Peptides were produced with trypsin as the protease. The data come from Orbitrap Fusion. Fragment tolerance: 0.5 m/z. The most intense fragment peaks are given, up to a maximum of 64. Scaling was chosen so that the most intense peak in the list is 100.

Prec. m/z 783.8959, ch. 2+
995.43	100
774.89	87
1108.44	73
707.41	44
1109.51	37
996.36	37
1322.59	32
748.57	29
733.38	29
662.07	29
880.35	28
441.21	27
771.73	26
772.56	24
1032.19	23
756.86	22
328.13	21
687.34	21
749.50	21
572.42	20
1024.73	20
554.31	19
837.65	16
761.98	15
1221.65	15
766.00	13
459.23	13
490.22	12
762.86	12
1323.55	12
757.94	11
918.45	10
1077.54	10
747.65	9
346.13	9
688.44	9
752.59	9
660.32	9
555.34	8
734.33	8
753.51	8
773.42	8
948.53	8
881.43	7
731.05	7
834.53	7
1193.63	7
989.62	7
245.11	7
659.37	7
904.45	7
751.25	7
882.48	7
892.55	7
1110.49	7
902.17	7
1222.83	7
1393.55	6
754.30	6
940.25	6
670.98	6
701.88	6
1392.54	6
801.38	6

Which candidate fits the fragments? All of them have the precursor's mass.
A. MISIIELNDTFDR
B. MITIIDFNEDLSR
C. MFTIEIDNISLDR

Answer: B

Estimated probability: 0.99
Peak annotations: b_3-H2O at 328.13; b_3 at 346.13; b_4-H2O at 441.21; b_4 at 459.23; y_4 at 490.22; b_5-H2O at 554.31; b_5-H2O 13C at 555.34; b_5 at 572.42; a_6 at 659.37; y_11²⁺ at 662.07; b_6 at 687.34; b_6 13C at 688.44; y_6 at 733.38; y_6 13C at 734.33; parent-H2O²⁺ at 774.89; b_7 at 834.53; y_7 at 880.35; y_7 13C at 881.43; b_8 at 948.53; y_8 at 995.43; y_8 13C at 996.36; b_9 at 1077.54; y_9 at 1108.44; y_9 13C at 1109.51; y_10 at 1221.65; y_10 13C at 1222.83; y_11 at 1322.59; y_11 13C at 1323.55; b_12 at 1392.54; b_12 13C at 1393.55